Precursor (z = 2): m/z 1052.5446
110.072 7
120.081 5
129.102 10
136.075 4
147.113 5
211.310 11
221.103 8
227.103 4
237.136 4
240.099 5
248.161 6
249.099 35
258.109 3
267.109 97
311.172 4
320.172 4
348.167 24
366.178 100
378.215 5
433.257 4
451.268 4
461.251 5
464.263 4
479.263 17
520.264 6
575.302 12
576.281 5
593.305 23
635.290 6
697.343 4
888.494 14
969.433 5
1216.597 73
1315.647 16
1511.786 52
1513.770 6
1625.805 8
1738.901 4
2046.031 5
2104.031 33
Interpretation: EHVINPVVPEELIDE[+14.0157]ETK
Probability correct: 0.45
Lower-ranked matches: EHVINPVVPEELIDEE[+14.0157]TK (0.45)
These differ only in where the modification sits.
Protein: S-adenosylmethionine synthase (metK, P54419)
Residues: 219-236
Taxon: Bacillus subtilis
Assignments for the leading candidate: immonium H (110.072); y1-H2O (129.102); y1 (147.113); internal PE (227.103); internal HV (237.136); y2 (248.161); b2-H2O (249.099); b2 (267.109); internal NPV (311.172); b3-H2O (348.167); b3 (366.178); a4 (451.268); b4-H2O (461.251); internal HVIN (464.263); b4 (479.263); y4 (520.264); b5-NH3 (576.281); b5 (593.305); y5 (635.290); internal PEELID (697.343); b8 (888.494); y10 (1216.597); y13 (1511.786); y15 (1738.901)

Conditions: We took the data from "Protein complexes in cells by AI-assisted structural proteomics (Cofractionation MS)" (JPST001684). Biological source: Bacillus subtilis subsp. subtilis str. 168. Experimental condition: strain: 168. Protein cleavage by trypsin. Mass spectrometer: Q Exactive.